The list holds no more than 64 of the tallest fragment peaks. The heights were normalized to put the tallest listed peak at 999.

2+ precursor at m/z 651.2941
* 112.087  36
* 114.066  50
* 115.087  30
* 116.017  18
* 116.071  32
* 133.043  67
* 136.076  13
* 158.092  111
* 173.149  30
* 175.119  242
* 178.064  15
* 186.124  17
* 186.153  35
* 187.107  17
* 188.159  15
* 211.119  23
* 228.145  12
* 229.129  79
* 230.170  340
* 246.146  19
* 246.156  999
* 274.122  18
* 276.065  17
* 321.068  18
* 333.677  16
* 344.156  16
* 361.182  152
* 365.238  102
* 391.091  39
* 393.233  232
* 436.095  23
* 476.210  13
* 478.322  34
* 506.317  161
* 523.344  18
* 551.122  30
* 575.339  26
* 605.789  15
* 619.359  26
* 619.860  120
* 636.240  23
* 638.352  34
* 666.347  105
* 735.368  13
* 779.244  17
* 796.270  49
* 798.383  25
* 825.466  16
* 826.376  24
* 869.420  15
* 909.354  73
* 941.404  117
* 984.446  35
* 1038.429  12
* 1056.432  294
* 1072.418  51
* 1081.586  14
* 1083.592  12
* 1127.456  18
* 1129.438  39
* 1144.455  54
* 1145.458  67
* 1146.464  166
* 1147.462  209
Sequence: [+229.1629]-YLC[+57.0215]C[+57.0215]DDAR (near certain, 99%)
Molecular formula: C50[13C]4H85N14[15N]O18S2
Monoisotopic mass: 1300.5743 Da
Error: -0.5 ppm
Explained intensity: 74%
Order not fixed by the main ion series: none
Fragment assignments:
* 112.087  36 [imm(R-NH3)]
* 114.066  50 [unassigned]
* 115.087  30 [unassigned]
* 116.017  18 [unassigned]
* 116.071  32 [unassigned]
* 133.043  67 [imm(C(cam))]
* 136.076  13 [imm(Y)]
* 158.092  111 [y1-NH3]
* 173.149  30 [unassigned]
* 175.119  242 [y1]
* 178.064  15 [unassigned]
* 186.124  17 [unassigned]
* 186.153  35 [unassigned]
* 187.107  17 [unassigned]
* 188.159  15 [unassigned]
* 211.119  23 [unassigned]
* 228.145  12 [y2-H2O]
* 229.129  79 [y2-NH3]
* 230.170  340 [intact tag]
* 246.146  19 [unassigned]
* 246.156  999 [y2]
* 274.122  18 [int(LC[+57.0215])]
* 276.065  17 [int(C[+57.0215]D)]
* 321.068  18 [int(C[+57.0215]C[+57.0215])]
* 333.677  16 [unassigned]
* 344.156  16 [y3-NH3]
* 361.182  152 [y3]
* 365.238  102 [a1]
* 391.091  39 [int(C[+57.0215]DD)]
* 393.233  232 [b1]
* 436.095  23 [int(C[+57.0215]C[+57.0215]D)]
* 476.210  13 [y4]
* 478.322  34 [a2]
* 506.317  161 [b2]
* 523.344  18 [unassigned]
* 551.122  30 [int(C[+57.0215]C[+57.0215]DD)]
* 575.339  26 [unassigned]
* 605.789  15 [unassigned]
* 619.359  26 [unassigned]
* 619.860  120 [unassigned]
* 636.240  23 [y5]
* 638.352  34 [a3]
* 666.347  105 [b3]
* 735.368  13 [unassigned]
* 779.244  17 [y6-NH3]
* 796.270  49 [y6]
* 798.383  25 [a4]
* 825.466  16 [unassigned]
* 826.376  24 [b4]
* 869.420  15 [unassigned]
* 909.354  73 [y7]
* 941.404  117 [b5]
* 984.446  35 [unassigned]
* 1038.429  12 [b6-H2O]
* 1056.432  294 [b6]
* 1072.418  51 [unassigned]
* 1081.586  14 [unassigned]
* 1083.592  12 [unassigned]
* 1127.456  18 [unassigned]
* 1129.438  39 [unassigned]
* 1144.455  54 [unassigned]
* 1145.458  67 [unassigned]
* 1146.464  166 [unassigned]
* 1147.462  209 [unassigned]

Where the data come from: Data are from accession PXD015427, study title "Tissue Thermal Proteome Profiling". Organism: Rattus norvegicus. The protease here was trypsin. Instrument: Q Exactive, HCD.